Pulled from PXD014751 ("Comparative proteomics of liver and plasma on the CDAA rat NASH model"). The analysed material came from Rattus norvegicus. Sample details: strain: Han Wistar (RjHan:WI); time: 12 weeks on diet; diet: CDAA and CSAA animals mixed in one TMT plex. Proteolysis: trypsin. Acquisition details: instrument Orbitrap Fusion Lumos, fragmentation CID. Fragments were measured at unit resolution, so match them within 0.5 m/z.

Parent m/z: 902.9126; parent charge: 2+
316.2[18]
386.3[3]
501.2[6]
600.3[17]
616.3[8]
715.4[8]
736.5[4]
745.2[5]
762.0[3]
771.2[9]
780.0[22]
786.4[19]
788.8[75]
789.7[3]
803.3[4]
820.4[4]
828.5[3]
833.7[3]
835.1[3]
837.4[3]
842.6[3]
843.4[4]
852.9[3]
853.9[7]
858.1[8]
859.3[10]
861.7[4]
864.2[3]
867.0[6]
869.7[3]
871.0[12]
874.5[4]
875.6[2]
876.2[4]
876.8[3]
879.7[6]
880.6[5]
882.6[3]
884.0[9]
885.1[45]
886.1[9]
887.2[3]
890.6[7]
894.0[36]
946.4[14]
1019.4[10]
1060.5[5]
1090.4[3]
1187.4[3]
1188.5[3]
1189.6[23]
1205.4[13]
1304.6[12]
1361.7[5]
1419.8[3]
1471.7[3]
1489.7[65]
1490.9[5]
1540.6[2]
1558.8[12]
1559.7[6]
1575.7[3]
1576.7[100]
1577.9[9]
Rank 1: [TMT6plex]-GVDVDAC[Carbamidomethyl]NEDGQSPL
ID confidence: 99%
Theoretical neutral mass: 1803.8148 Da | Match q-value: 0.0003 | Protein's organism: Rattus norvegicus | Precursor neutral mass: 1803.811 Da | Order taken from the database: G1-V2, D3-V4, D10-G11, P14-L15
Ion assignments:
316.2[18] (y3)
386.3[3] (b2)
501.2[6] (n/a)
600.3[17] (b4)
616.3[8] (y6)
715.4[8] (b5)
736.5[4] (n/a)
745.2[5] (n/a)
762.0[3] (n/a)
771.2[9] (n/a)
780.0[22] (n/a)
786.4[19] (b6)
788.8[75] (n/a)
789.7[3] (n/a)
803.3[4] (n/a)
820.4[4] (n/a)
828.5[3] (n/a)
833.7[3] (n/a)
835.1[3] (n/a)
837.4[3] (n/a)
842.6[3] (n/a)
843.4[4] (n/a)
852.9[3] (n/a)
853.9[7] (n/a)
858.1[8] (n/a)
859.3[10] (y8)
861.7[4] (n/a)
864.2[3] (n/a)
867.0[6] (n/a)
869.7[3] (n/a)
871.0[12] (n/a)
874.5[4] (n/a)
875.6[2] (n/a)
876.2[4] (n/a)
876.8[3] (n/a)
879.7[6] (n/a)
880.6[5] (n/a)
882.6[3] (n/a)
884.0[9] (n/a)
885.1[45] (n/a)
886.1[9] (n/a)
887.2[3] (n/a)
890.6[7] (n/a)
894.0[36] (p-18(2+))
946.4[14] (b7)
1019.4[10] (y9)
1060.5[5] (b8)
1090.4[3] (y10)
1187.4[3] (y11-18)
1188.5[3] (n/a)
1189.6[23] (b9)
1205.4[13] (y11)
1304.6[12] (b10 or y12)
1361.7[5] (b11)
1419.8[3] (n/a)
1471.7[3] (b12-18)
1489.7[65] (b12)
1490.9[5] (b12 M+1)
1540.6[2] (n/a)
1558.8[12] (b13-18)
1559.7[6] (n/a)
1575.7[3] (n/a)
1576.7[100] (b13)
1577.9[9] (n/a)